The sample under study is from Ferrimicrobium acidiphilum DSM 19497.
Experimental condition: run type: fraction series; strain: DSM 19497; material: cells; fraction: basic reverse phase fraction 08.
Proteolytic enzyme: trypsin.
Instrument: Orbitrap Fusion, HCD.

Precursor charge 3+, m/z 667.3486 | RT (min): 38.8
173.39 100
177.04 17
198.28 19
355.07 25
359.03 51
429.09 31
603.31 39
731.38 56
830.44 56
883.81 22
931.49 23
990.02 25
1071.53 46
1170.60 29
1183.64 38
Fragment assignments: 603.31 = y5, 731.38 = y6, 830.44 = y7, 1071.53 = b11, 1170.60 = b12
Interpretation: LGDVTTLANADVVQEIADR - 60%; else something else - 40%
Precursor neutral mass: 1999.024 Da